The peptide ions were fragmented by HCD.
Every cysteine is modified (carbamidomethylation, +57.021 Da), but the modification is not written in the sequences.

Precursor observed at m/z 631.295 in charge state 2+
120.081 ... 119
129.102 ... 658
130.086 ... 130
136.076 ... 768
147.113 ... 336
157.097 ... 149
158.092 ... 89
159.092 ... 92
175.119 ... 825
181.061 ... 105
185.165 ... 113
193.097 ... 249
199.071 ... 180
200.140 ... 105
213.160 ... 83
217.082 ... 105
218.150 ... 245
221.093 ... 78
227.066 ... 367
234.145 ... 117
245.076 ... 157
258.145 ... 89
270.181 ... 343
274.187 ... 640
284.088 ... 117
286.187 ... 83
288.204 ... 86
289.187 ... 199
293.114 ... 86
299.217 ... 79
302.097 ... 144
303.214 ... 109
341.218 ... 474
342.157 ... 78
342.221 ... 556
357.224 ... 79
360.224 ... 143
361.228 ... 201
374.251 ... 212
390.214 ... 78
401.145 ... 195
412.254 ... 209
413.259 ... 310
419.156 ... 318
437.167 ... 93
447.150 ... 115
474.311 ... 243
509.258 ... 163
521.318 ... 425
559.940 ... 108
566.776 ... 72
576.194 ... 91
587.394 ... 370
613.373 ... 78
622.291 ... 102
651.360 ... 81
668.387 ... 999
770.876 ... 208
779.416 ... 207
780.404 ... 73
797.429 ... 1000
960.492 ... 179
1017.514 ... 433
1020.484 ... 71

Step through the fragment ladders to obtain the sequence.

The precursor m/z of 631.295 at charge 2+ translates to a neutral mass of 1260.575 Da.

Starting from water plus a proton (19.018), the y series reads from the C-terminus:
y1 175.119: +156.101 = R
y2 303.214: +128.095 = K
y3 374.251: +71.037 = A
y4 521.318: +147.067 = F
y5 668.387: +147.069 = F
y6 797.429: +129.042 = E
y7 960.492: +163.063 = Y
y8 1017.514: +57.022 = G
The gap from the last y ion to the whole peptide (MH+) is 244.07, which corresponds to perhaps D + E, or M(+15.99) + P (order unknown)

The b ions, taken from the N-terminus, build up from a proton (1.007):
b2 245.076: +244.069 = perhaps D + E, or M(+15.99) + P (order unknown)
b3 302.097: +57.021 = G

Reading, N- to C-terminus: (244.069 Da)GYEFFAKR (unresolved stretches are given as masses).

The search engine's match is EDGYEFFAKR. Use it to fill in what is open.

- ED: calculated 244.070, observed 244.069
Whole peptide: calculated 1260.578 Da, measured 1260.575.

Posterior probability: 99%
Labelled peaks: 175.119 -> y1; 303.214 -> y2; 374.251 -> y3; 521.318 -> y4; 668.387 -> y5; 797.429 -> y6; 960.492 -> y7; 1017.514 -> y8; 509.258 -> y8 2+; 566.776 -> y9 2+; 245.076 -> b2; 302.097 -> b3; 158.092 -> y1-NH3; 286.187 -> y2-NH3; 357.224 -> y3-NH3; 651.360 -> y5-NH3; 779.416 -> y6-H2O; 780.404 -> y6-NH3; 390.214 -> y6-H2O 2+; 227.066 -> b2-H2O; 284.088 -> b3-H2O; 447.150 -> b4-H2O; 576.194 -> b5-H2O; 217.082 -> a2; 622.291 -> parent-H2O 2+; 193.097 -> internal-GY-CO; 200.140 -> internal-AK; 221.093 -> internal-GY; 293.114 -> internal-YE; 120.081 -> imm F; 136.076 -> imm Y